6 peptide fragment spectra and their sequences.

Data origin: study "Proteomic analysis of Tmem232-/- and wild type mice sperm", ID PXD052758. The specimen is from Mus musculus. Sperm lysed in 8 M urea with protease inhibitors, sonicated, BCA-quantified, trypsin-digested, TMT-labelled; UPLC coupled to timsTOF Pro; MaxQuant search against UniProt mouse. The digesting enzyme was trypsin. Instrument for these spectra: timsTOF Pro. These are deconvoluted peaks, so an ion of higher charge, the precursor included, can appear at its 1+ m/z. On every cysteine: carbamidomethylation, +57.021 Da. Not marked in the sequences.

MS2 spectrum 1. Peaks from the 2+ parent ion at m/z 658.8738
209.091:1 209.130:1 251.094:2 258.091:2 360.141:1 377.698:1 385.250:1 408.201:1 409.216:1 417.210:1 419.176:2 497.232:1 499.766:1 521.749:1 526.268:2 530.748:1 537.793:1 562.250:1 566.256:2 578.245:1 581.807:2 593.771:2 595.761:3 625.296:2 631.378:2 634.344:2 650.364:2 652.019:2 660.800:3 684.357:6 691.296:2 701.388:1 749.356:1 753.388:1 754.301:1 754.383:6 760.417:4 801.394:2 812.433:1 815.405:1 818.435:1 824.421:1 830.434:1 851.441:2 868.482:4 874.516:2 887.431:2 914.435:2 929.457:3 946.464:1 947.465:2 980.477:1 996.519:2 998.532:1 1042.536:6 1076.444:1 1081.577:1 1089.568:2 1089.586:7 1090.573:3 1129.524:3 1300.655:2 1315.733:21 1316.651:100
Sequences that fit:
* KVSEIEDQLKK - highly likely, 90%
Formula: C57H101N15O20; Monoisotopic mass: 1315.7347 Da; Taxon: Mus musculus; Observed mass: 1315.733 Da
Peak identities:
209.091 1 ?
209.130 1 ?
251.094 2 ?
258.091 2 ?
360.141 1 ?
377.698 1 ?
385.250 1 ?
408.201 1 ?
409.216 1 ?
417.210 1 ?
419.176 2 ?
497.232 1 ?
499.766 1 ?
521.749 1 ?
526.268 2 ?
530.748 1 ?
537.793 1 ?
562.250 1 ?
566.256 2 ?
578.245 1 ?
581.807 2 ?
593.771 2 ?
595.761 3 ?
625.296 2 ?
631.378 2 y5
634.344 2 ?
650.364 2 p-NH3++
652.019 2 ?
660.800 3 ?
684.357 6 ?
691.296 2 ?
701.388 1 ?
749.356 1 ?
753.388 1 ?
754.301 1 ?
754.383 6 ?
760.417 4 y6
801.394 2 b7
812.433 1 ?
815.405 1 ?
818.435 1 ?
824.421 1 ?
830.434 1 ?
851.441 2 ?
868.482 4 ?
874.516 2 ?
887.431 2 ?
914.435 2 ?
929.457 3 b8
946.464 1 ?
947.465 2 ?
980.477 1 ?
996.519 2 ?
998.532 1 ?
1042.536 6 b9
1076.444 1 ?
1081.577 1 ?
1089.568 2 ?
1089.586 7 y9
1090.573 3 ?
1129.524 3 ?
1300.655 2 ?
1315.733 21 ?
1316.651 100 ?

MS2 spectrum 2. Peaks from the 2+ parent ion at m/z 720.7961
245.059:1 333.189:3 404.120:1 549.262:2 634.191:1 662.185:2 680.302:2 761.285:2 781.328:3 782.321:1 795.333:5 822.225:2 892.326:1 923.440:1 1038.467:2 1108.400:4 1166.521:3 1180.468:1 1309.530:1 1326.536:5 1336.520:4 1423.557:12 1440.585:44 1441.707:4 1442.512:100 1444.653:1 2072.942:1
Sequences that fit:
* NCENKDMSEWK - highly likely, 90%
Formula: C58H89N17O22S2; Monoisotopic mass: 1439.5809 Da; Taxon: Mus musculus; Observed mass: 1439.578 Da
Peak identities:
245.059 1 ?
333.189 3 y2
404.120 1 b3
549.262 2 y4
634.191 1 ?
662.185 2 ?
680.302 2 y5
761.285 2 b6
781.328 3 ?
782.321 1 ?
795.333 5 y6
822.225 2 ?
892.326 1 b7
923.440 1 y7
1038.467 2 ?
1108.400 4 b9
1166.521 3 y9
1180.468 1 ?
1309.530 1 y10-NH3
1326.536 5 y10
1336.520 4 ?
1423.557 12 ?
1440.585 44 p
1441.707 4 ?
1442.512 100 ?
1444.653 1 ?
2072.942 1 ?

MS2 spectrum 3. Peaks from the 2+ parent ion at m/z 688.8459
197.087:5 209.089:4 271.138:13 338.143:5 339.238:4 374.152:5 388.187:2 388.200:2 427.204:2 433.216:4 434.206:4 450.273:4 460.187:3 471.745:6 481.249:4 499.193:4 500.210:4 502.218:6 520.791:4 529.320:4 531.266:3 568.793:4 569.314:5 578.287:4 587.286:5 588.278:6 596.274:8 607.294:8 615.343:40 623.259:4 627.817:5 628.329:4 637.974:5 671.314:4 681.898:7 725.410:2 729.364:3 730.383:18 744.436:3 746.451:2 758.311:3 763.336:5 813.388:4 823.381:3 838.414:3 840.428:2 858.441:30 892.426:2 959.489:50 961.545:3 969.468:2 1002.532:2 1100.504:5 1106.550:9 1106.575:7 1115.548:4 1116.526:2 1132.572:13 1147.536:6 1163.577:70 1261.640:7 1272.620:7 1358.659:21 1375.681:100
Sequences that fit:
* NVGFTQDSRPQK - highly likely, 90%
Formula: C58H93N19O20; Monoisotopic mass: 1375.6844 Da; Taxon: Mus musculus; Observed mass: 1375.677 Da
Peak identities:
197.087 5 ?
209.089 4 ?
271.138 13 b3
338.143 5 ?
339.238 4 ?
374.152 5 ?
388.187 2 ?
388.200 2 ?
427.204 2 ?
433.216 4 ?
434.206 4 internal-GFTQ
450.273 4 ?
460.187 3 ?
471.745 6 ?
481.249 4 ?
499.193 4 ?
500.210 4 ?
502.218 6 ?
520.791 4 ?
529.320 4 ?
531.266 3 ?
568.793 4 ?
569.314 5 ?
578.287 4 ?
587.286 5 ?
588.278 6 ?
596.274 8 ?
607.294 8 ?
615.343 40 ?
623.259 4 ?
627.817 5 ?
628.329 4 ?
637.974 5 ?
671.314 4 ?
681.898 7 ?
725.410 2 ?
729.364 3 ?
730.383 18 y6
744.436 3 ?
746.451 2 ?
758.311 3 ?
763.336 5 ?
813.388 4 ?
823.381 3 ?
838.414 3 ?
840.428 2 y7-H2O
858.441 30 y7
892.426 2 ?
959.489 50 y8
961.545 3 ?
969.468 2 ?
1002.532 2 ?
1100.504 5 ?
1106.550 9 y9
1106.575 7 ?
1115.548 4 ?
1116.526 2 ?
1132.572 13 ?
1147.536 6 ?
1163.577 70 y10
1261.640 7 ?
1272.620 7 ?
1358.659 21 ?
1375.681 100 ?

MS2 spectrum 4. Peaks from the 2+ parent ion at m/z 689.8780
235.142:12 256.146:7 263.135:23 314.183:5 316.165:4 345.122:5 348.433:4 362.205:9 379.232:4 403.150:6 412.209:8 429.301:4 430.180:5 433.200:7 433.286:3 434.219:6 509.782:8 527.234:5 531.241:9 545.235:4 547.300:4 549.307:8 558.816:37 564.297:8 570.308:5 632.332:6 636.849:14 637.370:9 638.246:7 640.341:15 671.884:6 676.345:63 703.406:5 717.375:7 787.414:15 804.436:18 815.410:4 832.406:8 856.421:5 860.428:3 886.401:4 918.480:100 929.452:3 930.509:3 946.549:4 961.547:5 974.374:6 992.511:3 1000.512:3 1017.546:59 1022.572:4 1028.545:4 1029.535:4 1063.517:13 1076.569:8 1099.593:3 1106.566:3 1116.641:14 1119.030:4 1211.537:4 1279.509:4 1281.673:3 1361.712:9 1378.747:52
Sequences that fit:
* VYVVNKEICVR - almost certain, 99%
Formula: C61H103N17O17S; Monoisotopic mass: 1377.7439 Da; Observed mass: 1377.741 Da
Peak identities:
235.142 12 a2
256.146 7 ?
263.135 23 b2
314.183 5 ?
316.165 4 ?
345.122 5 ?
348.433 4 ?
362.205 9 b3
379.232 4 ?
403.150 6 ?
412.209 8 ?
429.301 4 ?
430.180 5 ?
433.200 7 ?
433.286 3 ?
434.219 6 y3
509.782 8 ?
527.234 5 ?
531.241 9 ?
545.235 4 ?
547.300 4 y4
549.307 8 ?
558.816 37 y9++
564.297 8 ?
570.308 5 ?
632.332 6 ?
636.849 14 ?
637.370 9 ?
638.246 7 ?
640.341 15 y10++
671.884 6 ?
676.345 63 y5
703.406 5 b6
717.375 7 ?
787.414 15 y6-NH3
804.436 18 y6
815.410 4 ?
832.406 8 ?
856.421 5 ?
860.428 3 ?
886.401 4 ?
918.480 100 y7
929.452 3 ?
930.509 3 ?
946.549 4 ?
961.547 5 ?
974.374 6 ?
992.511 3 ?
1000.512 3 y8-NH3
1017.546 59 y8
1022.572 4 ?
1028.545 4 ?
1029.535 4 ?
1063.517 13 ?
1076.569 8 ?
1099.593 3 y9-NH3
1106.566 3 ?
1116.641 14 ?
1119.030 4 ?
1211.537 4 ?
1279.509 4 ?
1281.673 3 ?
1361.712 9 ?
1378.747 52 p

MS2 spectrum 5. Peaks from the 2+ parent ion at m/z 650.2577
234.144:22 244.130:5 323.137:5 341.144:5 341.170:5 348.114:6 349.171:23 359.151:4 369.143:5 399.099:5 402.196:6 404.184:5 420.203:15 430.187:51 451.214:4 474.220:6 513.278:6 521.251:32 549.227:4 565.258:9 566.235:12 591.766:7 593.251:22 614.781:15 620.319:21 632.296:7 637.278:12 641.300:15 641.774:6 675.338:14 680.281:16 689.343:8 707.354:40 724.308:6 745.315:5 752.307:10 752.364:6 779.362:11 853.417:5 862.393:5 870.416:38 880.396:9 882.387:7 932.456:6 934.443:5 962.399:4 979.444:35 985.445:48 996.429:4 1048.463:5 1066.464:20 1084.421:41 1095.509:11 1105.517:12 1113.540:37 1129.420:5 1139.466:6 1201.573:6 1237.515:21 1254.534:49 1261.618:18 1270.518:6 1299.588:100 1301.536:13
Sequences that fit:
* CCPSYLDNDR - highly likely, 90%
Formula: C51H78N16O20S2; Monoisotopic mass: 1298.5020 Da; Taxon: Mus musculus; Observed mass: 1298.501 Da
Peak identities:
234.144 22 ?
244.130 5 ?
323.137 5 ?
341.144 5 ?
341.170 5 ?
348.114 6 ?
349.171 23 ?
359.151 4 ?
369.143 5 ?
399.099 5 ?
402.196 6 ?
404.184 5 y3
420.203 15 ?
430.187 51 ?
451.214 4 ?
474.220 6 ?
513.278 6 ?
521.251 32 ?
549.227 4 ?
565.258 9 ?
566.235 12 ?
591.766 7 ?
593.251 22 ?
614.781 15 ?
620.319 21 ?
632.296 7 y5
637.278 12 ?
641.300 15 ?
641.774 6 ?
675.338 14 ?
680.281 16 ?
689.343 8 ?
707.354 40 ?
724.308 6 ?
745.315 5 ?
752.307 10 ?
752.364 6 ?
779.362 11 ?
853.417 5 ?
862.393 5 ?
870.416 38 ?
880.396 9 ?
882.387 7 y7
932.456 6 ?
934.443 5 ?
962.399 4 y8-NH3
979.444 35 y8
985.445 48 ?
996.429 4 ?
1048.463 5 ?
1066.464 20 ?
1084.421 41 ?
1095.509 11 ?
1105.517 12 ?
1113.540 37 ?
1129.420 5 ?
1139.466 6 y9
1201.573 6 ?
1237.515 21 ?
1254.534 49 ?
1261.618 18 ?
1270.518 6 ?
1299.588 100 ?
1301.536 13 ?

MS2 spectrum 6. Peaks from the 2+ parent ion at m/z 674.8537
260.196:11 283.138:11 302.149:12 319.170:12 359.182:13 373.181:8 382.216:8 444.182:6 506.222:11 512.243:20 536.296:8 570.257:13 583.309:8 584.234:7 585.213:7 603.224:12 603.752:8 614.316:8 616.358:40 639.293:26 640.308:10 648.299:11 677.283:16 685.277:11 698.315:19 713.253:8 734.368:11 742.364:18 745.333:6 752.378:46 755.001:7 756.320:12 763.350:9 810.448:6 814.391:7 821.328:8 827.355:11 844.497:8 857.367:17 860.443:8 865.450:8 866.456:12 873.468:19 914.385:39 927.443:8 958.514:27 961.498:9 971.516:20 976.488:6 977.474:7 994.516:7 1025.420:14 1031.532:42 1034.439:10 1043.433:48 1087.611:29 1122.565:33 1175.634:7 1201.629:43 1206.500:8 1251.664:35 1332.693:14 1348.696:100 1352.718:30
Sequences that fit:
* FDKDNIGEAVIK - highly likely, 90%
Formula: C60H97N15O20; Monoisotopic mass: 1347.7034 Da; Taxon: Mus musculus; Observed mass: 1347.693 Da
Peak identities:
260.196 11 y2
283.138 11 ?
302.149 12 ?
319.170 12 ?
359.182 13 ?
373.181 8 b3-H2O
382.216 8 ?
444.182 6 ?
506.222 11 b4
512.243 20 ?
536.296 8 ?
570.257 13 ?
583.309 8 ?
584.234 7 ?
585.213 7 ?
603.224 12 ?
603.752 8 ?
614.316 8 ?
616.358 40 y6
639.293 26 ?
640.308 10 ?
648.299 11 ?
677.283 16 ?
685.277 11 ?
698.315 19 ?
713.253 8 ?
734.368 11 ?
742.364 18 ?
745.333 6 ?
752.378 46 ?
755.001 7 ?
756.320 12 ?
763.350 9 ?
810.448 6 ?
814.391 7 ?
821.328 8 ?
827.355 11 ?
844.497 8 ?
857.367 17 ?
860.443 8 ?
865.450 8 ?
866.456 12 ?
873.468 19 ?
914.385 39 ?
927.443 8 ?
958.514 27 y9
961.498 9 ?
971.516 20 ?
976.488 6 ?
977.474 7 ?
994.516 7 ?
1025.420 14 ?
1031.532 42 ?
1034.439 10 ?
1043.433 48 ?
1087.611 29 ?
1122.565 33 ?
1175.634 7 ?
1201.629 43 y11
1206.500 8 ?
1251.664 35 ?
1332.693 14 ?
1348.696 100 p
1352.718 30 ?